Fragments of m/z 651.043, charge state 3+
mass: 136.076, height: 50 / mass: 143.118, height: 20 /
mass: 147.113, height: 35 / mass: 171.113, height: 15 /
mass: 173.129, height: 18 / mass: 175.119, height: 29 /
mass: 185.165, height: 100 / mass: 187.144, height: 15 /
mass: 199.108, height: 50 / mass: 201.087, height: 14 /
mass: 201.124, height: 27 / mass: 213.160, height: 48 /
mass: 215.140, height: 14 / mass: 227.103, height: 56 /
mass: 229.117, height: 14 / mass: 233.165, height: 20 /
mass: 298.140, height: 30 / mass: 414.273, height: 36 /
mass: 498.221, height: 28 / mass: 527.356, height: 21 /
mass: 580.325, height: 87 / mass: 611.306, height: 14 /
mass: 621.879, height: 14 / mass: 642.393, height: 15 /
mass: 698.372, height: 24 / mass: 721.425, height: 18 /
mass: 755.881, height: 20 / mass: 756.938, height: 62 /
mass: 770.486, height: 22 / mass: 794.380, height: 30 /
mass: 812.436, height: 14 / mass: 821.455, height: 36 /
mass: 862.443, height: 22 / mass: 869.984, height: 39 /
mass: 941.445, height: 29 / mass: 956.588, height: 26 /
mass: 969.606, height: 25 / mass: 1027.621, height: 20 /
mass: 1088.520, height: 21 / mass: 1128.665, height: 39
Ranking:
1. LVPEAAEITASVKDLPGLK [99%]
Calculated monoisotopic mass: 1950.1037 Da
Share of listed intensity explained: 74%
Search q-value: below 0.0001
Measured neutral mass: 1950.107 Da
Order not shown by the fragments: L1-V2, A6-I8, S11-V12, P16-L18
Peak identities:
mass: 136.076, height: 50, annotation: unknown / mass: 143.118, height: 20, annotation: internal GL-CO /
mass: 147.113, height: 35, annotation: y1 / mass: 171.113, height: 15, annotation: internal GL /
mass: 173.129, height: 18, annotation: unknown / mass: 175.119, height: 29, annotation: unknown /
mass: 185.165, height: 100, annotation: a2 / mass: 187.144, height: 15, annotation: internal IT-CO /
mass: 199.108, height: 50, annotation: internal PE-CO / mass: 201.087, height: 14, annotation: internal EA /
mass: 201.124, height: 27, annotation: internal DL-CO / mass: 213.160, height: 48, annotation: b2 /
mass: 215.140, height: 14, annotation: internal IT / mass: 227.103, height: 56, annotation: internal PE /
mass: 229.117, height: 14, annotation: internal DL / mass: 233.165, height: 20, annotation: unknown /
mass: 298.140, height: 30, annotation: internal PEA / mass: 414.273, height: 36, annotation: y4 /
mass: 498.221, height: 28, annotation: internal PEAAE / mass: 527.356, height: 21, annotation: y5 /
mass: 580.325, height: 87, annotation: y17^3 / mass: 611.306, height: 14, annotation: internal PEAAEI /
mass: 621.879, height: 14, annotation: unknown / mass: 642.393, height: 15, annotation: y6 /
mass: 698.372, height: 24, annotation: unknown / mass: 721.425, height: 18, annotation: y14^2 /
mass: 755.881, height: 20, annotation: unknown / mass: 756.938, height: 62, annotation: y15^2 /
mass: 770.486, height: 22, annotation: y7 / mass: 794.380, height: 30, annotation: unknown /
mass: 812.436, height: 14, annotation: unknown / mass: 821.455, height: 36, annotation: y16^2 /
mass: 862.443, height: 22, annotation: unknown / mass: 869.984, height: 39, annotation: y17^2 /
mass: 941.445, height: 29, annotation: unknown / mass: 956.588, height: 26, annotation: y9 /
mass: 969.606, height: 25, annotation: unknown / mass: 1027.621, height: 20, annotation: y10 /
mass: 1088.520, height: 21, annotation: unknown / mass: 1128.665, height: 39, annotation: y11

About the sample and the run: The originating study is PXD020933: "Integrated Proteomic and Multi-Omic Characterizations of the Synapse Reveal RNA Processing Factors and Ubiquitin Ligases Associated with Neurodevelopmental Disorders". Organisms in this study: Homo sapiens and Mus musculus. Conditions of this sample: strain: hiPSC-derived induced neurons; material: induced neurons; time: 3 weeks; extract: postsynaptic density fraction. Digested with trypsin. Fragmentation: HCD; instrument: Q Exactive.